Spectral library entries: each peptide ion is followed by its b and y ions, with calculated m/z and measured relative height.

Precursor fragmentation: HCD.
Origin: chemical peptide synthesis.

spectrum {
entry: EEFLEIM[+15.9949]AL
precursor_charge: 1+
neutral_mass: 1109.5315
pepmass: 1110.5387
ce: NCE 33
259.092;999 b2
406.161;939 b3
519.245;519 b4
648.288;470 b5
350.174;450 y3
463.258;170 y4
761.372;150 b6
}

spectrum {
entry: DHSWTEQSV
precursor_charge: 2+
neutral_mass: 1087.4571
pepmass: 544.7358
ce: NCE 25
205.118;999 y2
884.353;659 b7
756.295;430 b6
486.196;350 b8++
118.086;310 y1
627.252;220 b5
971.385;180 b8
442.680;150 b7++
253.093;140 b2
526.204;140 b4
333.177;120 y3
378.651;110 b6++
340.125;90 b3
462.219;20 y4
563.267;20 y5
314.130;10 b5++
}

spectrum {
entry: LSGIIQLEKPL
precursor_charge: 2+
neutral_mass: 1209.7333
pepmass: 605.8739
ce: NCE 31
229.155;999 y2
371.229;559 b4
840.519;470 y7
258.145;420 b3
357.250;320 y3
727.435;300 y6
599.376;270 y5
201.123;240 b2
612.372;220 b6
1010.624;210 y9
486.292;160 y4
1097.656;150 y10
420.763;80 y7++
725.456;70 b7
854.498;60 b8
982.593;40 b9
953.603;30 y8
364.221;20 y6++
549.332;20 y10++
1079.646;20 b10
}

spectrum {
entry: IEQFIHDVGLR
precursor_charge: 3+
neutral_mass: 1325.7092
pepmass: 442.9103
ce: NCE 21
607.320;999 y10++
542.799;806 y9++
243.134;376 b2
478.769;204 y8++
348.693;107 y6++
696.379;107 y6
559.320;97 y5
444.293;75 y4
405.235;64 y7++
345.224;54 y3
809.463;43 y7
371.193;32 b3
175.119;21 y1
384.706;21 b6++
442.219;21 b7++
518.261;21 b4
956.531;21 y8
}

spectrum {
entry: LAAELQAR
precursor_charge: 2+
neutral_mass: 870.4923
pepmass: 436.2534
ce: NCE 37
687.378;999 y6
758.416;589 y7
487.299;529 y4
175.119;519 y1
185.128;480 b2
616.341;310 y5
374.215;150 y3
246.156;90 y2
256.166;60 b3
}

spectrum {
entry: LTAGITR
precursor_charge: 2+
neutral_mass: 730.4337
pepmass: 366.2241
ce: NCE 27
517.309;999 y5
618.357;509 y6
446.272;280 y4
215.139;150 b2
175.119;50 y1
276.167;30 y2
389.251;30 y3
343.198;20 b4
}